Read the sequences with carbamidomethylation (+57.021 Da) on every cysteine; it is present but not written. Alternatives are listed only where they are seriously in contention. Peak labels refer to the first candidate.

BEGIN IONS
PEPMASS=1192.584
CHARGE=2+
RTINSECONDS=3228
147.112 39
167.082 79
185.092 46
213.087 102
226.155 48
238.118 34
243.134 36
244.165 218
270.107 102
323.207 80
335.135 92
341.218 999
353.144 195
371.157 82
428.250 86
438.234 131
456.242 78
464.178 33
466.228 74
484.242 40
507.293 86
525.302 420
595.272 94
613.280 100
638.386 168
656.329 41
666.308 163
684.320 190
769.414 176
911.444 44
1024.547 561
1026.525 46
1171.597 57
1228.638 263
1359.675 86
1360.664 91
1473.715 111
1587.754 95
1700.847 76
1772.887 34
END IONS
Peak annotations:
m/z 147.11: y1 +K
m/z 244.17: y2 +P
m/z 341.22: y3 +P
m/z 428.25: y4 +S
m/z 525.30: y5 +P
m/z 638.39: y6 +L
m/z 1024.55: y10
m/z 1228.64: y12 +GF
m/z 1359.68: y13 +M
m/z 1473.72: y14 +N
m/z 1587.75: y15 +N
m/z 1700.85: y16 +L
m/z 213.09: b2 +PD
m/z 270.11: b3 +G
m/z 371.16: b4 +T
m/z 484.24: b5 +L
m/z 613.28: b6 +E
m/z 684.32: b7 +A
m/z 911.44: b9 +LN
m/z 226.16: y2-H2O
m/z 323.21: y3-H2O
m/z 507.29: y5-H2O
m/z 353.14: b4-H2O
m/z 466.23: b5-H2O
m/z 595.27: b6-H2O
m/z 666.31: b7-H2O
m/z 185.09: a2
m/z 456.24: a5
m/z 243.13: int LE
Possible peptides:
1) PDGTLEALNNMGFPSAMLPSPPK (prob. 0.98)
Modifications: none | Elemental formula: C105H166N26O33S2 | Explained intensity: 85% | Neutral mass: 2383.153 Da

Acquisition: Organism(s): Homo sapiens. How were the ions fragmented? By HCD.